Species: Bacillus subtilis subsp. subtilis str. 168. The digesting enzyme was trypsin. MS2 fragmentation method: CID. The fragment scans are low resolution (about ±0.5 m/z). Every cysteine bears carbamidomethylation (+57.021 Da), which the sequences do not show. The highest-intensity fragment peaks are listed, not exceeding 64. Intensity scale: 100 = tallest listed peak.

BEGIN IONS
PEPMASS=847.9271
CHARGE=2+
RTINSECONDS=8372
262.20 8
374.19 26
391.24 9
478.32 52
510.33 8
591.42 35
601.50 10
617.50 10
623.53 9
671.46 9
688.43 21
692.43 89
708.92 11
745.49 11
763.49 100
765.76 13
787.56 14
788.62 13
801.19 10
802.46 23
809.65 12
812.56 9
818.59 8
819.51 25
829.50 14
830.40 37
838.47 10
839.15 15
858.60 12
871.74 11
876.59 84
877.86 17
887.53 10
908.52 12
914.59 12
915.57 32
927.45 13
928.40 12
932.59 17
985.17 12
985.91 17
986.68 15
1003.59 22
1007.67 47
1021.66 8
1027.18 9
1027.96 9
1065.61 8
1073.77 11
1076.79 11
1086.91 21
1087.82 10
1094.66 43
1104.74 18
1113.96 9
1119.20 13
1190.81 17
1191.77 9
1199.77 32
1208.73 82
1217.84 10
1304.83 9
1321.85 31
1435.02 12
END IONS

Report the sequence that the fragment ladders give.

A neutral mass of 1693.840 Da follows from the precursor at m/z 847.9271 with charge 2+.

From a start of water plus a proton (19.018), the y ions read from the C-terminal end:
y2 262.20: +243.18 = a gap, perhaps D + K/Q, or E + N, or G + W, or R + S
y3 391.24: +129.04 = E
y4 478.32: +87.08 = S
y5 591.42: +113.10 = L/I
y6 692.43: +101.01 = T
y7 763.49: +71.06 = A
y8 876.59: +113.10 = L/I
y9 1007.67: +131.08 = M
y10 1094.66: +86.99 = S
y11 1208.73: +114.07 = N
y12 1321.85: +113.12 = L/I
The whole peptide (MH+) lies 373.00 above the last y ion, matching a gap, not read here

b series, N-terminal end first, starting from the mass of a proton (1.007):
b? 374.19: +373.18 = a gap, not read here
b? 601.50: +227.31 = a gap, perhaps A + R, or K/Q + V, or L/I + N
b? 688.43: +86.93 = S
b? 819.51: +131.08 = M
b? 932.59: +113.08 = L/I
b? 1003.59: +71.00 = A
b? 1104.74: +101.15 = T
b? 1217.84: +113.10 = L/I
b? 1304.83: +86.99 = S
Delta mass, final b ion to full peptide (MH+ minus water): 372.01 = maybe W + W

From these steps alone: {373.18}LNSMLATLSE{243.18}. L is written for L/I.

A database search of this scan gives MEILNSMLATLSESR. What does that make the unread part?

MEI accounts for the 373.18 gap (calc. 373.167).
SR accounts for the 243.18 gap (calc. 243.133).
Peptide mass: 1693.838 Da (calculated).

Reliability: very strong
Labelled peaks:
y7	763.49
y6	692.43
y8	876.59
y11	1208.73
y4	478.32
y9	1007.67
y10	1094.66
y5	591.42
b8-NH3	915.57
b11-H2O	1199.77
y12	1321.85
b3	374.19
b7	819.51
b7-NH3	802.46
b9	1003.59
b6	688.43
b10	1104.74
b8	932.59
parent-H2O++	839.15
y8-H2O	858.60
b8-H2O	914.59
y7-H2O	745.49
b5	601.50
b11	1217.84
b6-NH3	671.46
y3	391.24
b12	1304.83
y2	262.20